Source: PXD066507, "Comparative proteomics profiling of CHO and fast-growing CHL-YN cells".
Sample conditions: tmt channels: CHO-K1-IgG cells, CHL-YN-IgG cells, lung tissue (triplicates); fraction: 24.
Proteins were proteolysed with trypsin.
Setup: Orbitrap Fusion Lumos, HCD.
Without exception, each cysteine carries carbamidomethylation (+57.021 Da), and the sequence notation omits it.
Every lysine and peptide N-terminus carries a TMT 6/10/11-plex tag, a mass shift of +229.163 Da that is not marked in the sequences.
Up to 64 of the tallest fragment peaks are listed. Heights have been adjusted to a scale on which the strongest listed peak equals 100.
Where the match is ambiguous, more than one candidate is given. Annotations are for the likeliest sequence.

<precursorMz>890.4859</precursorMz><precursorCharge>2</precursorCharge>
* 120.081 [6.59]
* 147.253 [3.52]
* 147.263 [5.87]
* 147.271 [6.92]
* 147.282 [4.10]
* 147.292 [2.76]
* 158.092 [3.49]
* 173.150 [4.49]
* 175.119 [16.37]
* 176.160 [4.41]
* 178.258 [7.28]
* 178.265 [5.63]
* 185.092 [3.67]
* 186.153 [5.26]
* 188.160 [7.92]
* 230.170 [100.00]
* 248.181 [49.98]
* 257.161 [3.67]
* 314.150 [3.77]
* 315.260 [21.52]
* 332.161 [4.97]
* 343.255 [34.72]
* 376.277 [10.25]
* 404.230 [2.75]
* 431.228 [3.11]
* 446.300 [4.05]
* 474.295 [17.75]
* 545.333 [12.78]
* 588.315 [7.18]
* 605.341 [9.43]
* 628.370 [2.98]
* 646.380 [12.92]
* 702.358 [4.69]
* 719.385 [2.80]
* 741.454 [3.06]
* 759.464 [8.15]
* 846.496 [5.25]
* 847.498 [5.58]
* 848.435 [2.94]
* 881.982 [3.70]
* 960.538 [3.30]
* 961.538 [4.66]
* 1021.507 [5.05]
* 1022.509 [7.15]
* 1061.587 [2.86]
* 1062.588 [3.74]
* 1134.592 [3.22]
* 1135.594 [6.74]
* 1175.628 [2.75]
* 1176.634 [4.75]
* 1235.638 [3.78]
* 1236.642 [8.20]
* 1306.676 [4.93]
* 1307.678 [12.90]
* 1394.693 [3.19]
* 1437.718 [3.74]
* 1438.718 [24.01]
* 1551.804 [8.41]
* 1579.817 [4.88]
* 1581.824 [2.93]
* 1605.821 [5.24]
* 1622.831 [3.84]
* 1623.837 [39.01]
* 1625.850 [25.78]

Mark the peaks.
| m/z | ion |
|---|---|
| 230.170 | cleaved tag |
| 343.255 | b1 |
| 315.260 | a1 |
| 474.295 | b2 |
| 175.119 | y1 |
| 646.380 | b4 |
| 545.333 | b3 |
| 605.341 | y5 |
| 759.464 | b5 |
| 588.315 | y5-NH3 |
| 120.081 | imm F |
| 847.498 | b6 isotope |
| 846.496 | b6 |
| 1021.507 | y9 |
| 332.161 | int PSF |
| 1306.676 | y12 |
| 702.358 | y6-NH3 |
| 446.300 | a2 |
| 1235.638 | y11 |
| 314.150 | int PSF-H2O |
| 1062.588 | b8 isotope |
| 1437.718 | y13 |
| 257.161 | y2-NH3 |
| 158.092 | y1-NH3 |
| 960.538 | b7 |
| 1134.592 | y10 |
| 431.228 | int PSFV |
| 741.454 | b5-H2O |
| 628.370 | b4-H2O |
| 1061.587 | b8 |
| 719.385 | y6 |
| 404.230 | y3-NH3 |
| 1175.628 | b9 |

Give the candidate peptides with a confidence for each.
LMATLSNTNPSFVR
Confidence: very high, 99%
Also possible: none close

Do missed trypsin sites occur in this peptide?
No site was missed.